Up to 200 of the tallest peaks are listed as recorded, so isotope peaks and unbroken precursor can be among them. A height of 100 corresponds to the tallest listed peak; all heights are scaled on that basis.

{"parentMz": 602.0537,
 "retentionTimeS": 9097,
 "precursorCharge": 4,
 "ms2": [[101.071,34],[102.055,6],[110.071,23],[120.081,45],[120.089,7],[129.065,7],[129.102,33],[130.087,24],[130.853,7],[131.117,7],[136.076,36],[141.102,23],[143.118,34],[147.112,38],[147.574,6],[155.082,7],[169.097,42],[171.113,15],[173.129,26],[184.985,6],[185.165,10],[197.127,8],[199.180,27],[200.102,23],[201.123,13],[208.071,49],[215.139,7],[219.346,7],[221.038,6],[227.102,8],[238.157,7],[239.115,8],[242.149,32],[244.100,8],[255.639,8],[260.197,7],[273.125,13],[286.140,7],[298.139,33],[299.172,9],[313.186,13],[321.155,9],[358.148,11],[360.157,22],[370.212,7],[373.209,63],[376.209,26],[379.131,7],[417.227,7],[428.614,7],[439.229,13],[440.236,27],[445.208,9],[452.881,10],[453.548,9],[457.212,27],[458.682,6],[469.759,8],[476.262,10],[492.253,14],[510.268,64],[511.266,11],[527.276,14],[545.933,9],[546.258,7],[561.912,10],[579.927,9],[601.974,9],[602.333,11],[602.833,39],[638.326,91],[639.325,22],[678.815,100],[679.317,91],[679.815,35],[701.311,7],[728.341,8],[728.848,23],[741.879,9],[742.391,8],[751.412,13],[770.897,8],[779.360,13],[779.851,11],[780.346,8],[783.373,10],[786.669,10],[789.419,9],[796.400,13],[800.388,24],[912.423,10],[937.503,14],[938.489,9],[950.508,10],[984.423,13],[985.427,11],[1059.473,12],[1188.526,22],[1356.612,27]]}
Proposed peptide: HTSLAQLQAVPAEFEC[Carbamidomethyl]IHPEK (prob. 0.99)
Formula: C106H165N29O33S
Precursor mass error: +0.5 ppm
Share of listed intensity explained: 64%
Backbone bonds with an ion: 14 of 20
Taxon: Homo sapiens
Neutral mass: 2404.186 Da
Stretches of unproven order: H1-T2, S3-L4, P11-A12, C16-H18, P19-E20
Assignments: 101.071 = immonium Q, 102.055 = immonium E, 110.071 = immonium H, 120.081 = immonium F, 129.102 = y(1)-H2O, 130.087 = y(1)-NH3, 141.102 = int PA-CO, 143.118 = int AV-CO, 147.112 = y(1), 169.097 = int PA, 171.113 = int AV, 173.129 = int SL-CO, 197.127 = int VP, 200.102 = int AQ, 201.123 = int SL, 227.102 = int PE, 239.115 = b(2), 242.149 = int QL, 255.639 = b(5)++, 298.139 = int PAE, 299.172 = int QAV, 313.186 = int LAQ, 373.209 = y(3), 376.209 = b(7)++, 439.229 = b(4), 440.236 = b(8)++, 445.208 = int PAEF, 452.881 = y(11)+++, 492.253 = b(5)-H2O, 510.268 = b(5), 638.326 = b(6), 639.325 = b(6) iso1, 678.815 = y(11)++, 679.317 = y(11)++ iso1, 679.815 = y(11)++ iso2, 728.341 = y(12)++, 751.412 = b(7), 783.373 = y(6), 912.423 = y(7), 950.508 = b(9), 1059.473 = y(8), 1188.526 = y(9), 1356.612 = y(11)

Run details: The biological material was derived from Homo sapiens. The sample: material: colorectal tissue, microdissected cells (FFPE); clinical group: cancer. Precursors were fragmented using HCD.